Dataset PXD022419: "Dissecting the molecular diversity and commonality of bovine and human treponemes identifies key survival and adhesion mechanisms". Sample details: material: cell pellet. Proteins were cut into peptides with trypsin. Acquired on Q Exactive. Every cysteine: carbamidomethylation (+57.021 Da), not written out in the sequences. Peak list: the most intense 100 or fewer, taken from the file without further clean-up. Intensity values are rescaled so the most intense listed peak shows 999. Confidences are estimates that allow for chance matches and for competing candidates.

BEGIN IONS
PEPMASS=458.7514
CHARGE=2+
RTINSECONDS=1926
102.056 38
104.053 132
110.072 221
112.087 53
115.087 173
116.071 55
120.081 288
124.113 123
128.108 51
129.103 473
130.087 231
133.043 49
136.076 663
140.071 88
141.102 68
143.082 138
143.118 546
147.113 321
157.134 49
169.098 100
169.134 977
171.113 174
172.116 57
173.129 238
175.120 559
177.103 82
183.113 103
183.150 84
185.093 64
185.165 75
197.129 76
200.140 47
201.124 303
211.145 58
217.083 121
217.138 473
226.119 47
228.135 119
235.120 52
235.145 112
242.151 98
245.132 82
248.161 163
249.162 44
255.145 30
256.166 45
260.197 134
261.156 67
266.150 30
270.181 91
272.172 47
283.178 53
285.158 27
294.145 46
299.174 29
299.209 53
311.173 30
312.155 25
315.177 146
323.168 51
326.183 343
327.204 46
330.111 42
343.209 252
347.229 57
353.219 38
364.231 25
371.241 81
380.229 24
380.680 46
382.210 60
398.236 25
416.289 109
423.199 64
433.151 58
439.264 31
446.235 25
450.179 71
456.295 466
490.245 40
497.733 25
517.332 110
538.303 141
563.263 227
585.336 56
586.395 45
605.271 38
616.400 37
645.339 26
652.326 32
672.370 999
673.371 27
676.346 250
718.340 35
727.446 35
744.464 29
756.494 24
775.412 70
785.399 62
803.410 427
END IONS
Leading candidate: IMSELPAR
Match confidence: 98%
PTMs: none | Precursor error: +3.8 ppm | Bonds covered: 6 of 7
Identified fragments:
ion	m/z
imm E	102.056
imm M	104.053
imm R-NH3	112.087
y1+	175.120
a2+	217.138
b2+	245.132
y3-NH3+	326.183
y3+	343.209
y4-NH3+	439.264
y4+	456.295
y5+	585.336
y6+	672.370
y6+ isotope	673.371
y7-H2O+	785.399
y7+	803.410
Probable second peptide in the scan: AVQVGLVTK, charge 2, m/z 457.79; its peaks: y1+ 147.113, b2+ 171.113, y2+ 248.161, b3+ 299.174, y3+ 347.229, y5+ 517.332, y7+ 744.464